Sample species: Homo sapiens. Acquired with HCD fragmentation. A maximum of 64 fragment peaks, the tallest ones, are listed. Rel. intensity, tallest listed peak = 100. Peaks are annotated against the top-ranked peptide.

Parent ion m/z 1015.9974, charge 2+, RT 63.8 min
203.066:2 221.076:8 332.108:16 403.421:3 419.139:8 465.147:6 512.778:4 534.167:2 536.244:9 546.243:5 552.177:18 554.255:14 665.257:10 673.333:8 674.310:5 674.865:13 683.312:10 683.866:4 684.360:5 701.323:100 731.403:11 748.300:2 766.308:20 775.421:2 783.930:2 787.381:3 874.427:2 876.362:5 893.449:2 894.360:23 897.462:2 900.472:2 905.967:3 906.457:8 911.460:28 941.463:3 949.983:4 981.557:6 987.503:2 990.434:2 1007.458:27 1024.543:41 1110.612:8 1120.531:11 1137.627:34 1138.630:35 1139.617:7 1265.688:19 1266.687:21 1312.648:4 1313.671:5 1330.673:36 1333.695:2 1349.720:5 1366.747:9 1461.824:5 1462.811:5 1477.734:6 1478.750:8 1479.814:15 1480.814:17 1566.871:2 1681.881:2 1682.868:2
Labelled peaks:
m/z 203.066: y2-18
m/z 221.076: y2
m/z 332.108: y3-18
m/z 419.139: internal-SDES
m/z 465.147: y4
m/z 512.778: b9^2
m/z 534.167: y5-18
m/z 536.244: b5-18
m/z 552.177: y5
m/z 554.255: b5
m/z 665.257: y6
m/z 673.333: a6
m/z 674.865: b12-18^2
m/z 683.312: b6-18
m/z 683.866: b12^2
m/z 701.323: b6
m/z 731.403: b13-18^2
m/z 748.300: y7-18
m/z 766.308: y7
m/z 775.421: b14-17^2
m/z 783.930: b14^2
m/z 876.362: y8-18
m/z 893.449: b8-18
m/z 894.360: y8
m/z 897.462: b16-17^2
m/z 905.967: b16^2
m/z 911.460: b8
m/z 990.434: y9-17
m/z 1007.458: y9
m/z 1024.543: b9
m/z 1120.531: y10
m/z 1137.627: b10
m/z 1138.630: b10 M+1
m/z 1265.688: b11
m/z 1266.687: b11 M+1
m/z 1312.648: y12-18
m/z 1330.673: y12
m/z 1349.720: b12-17
m/z 1366.747: b12
m/z 1461.824: b13-18
m/z 1462.811: b13-17
m/z 1477.734: y13
m/z 1479.814: b13
m/z 1480.814: b13 M+1
m/z 1566.871: b14
m/z 1681.881: b15
Interpretation: HTDSLFPILLQTLSDESD
Confidence: 0.99
Not ruled out: none in contention
Calculated monoisotopic mass: 2029.9844 Da
Intensity explained: 89%
Bonds covered: 11 of 17
Species: Homo sapiens
Order not shown by the fragments: H1-L5, P7-I8, S17-D18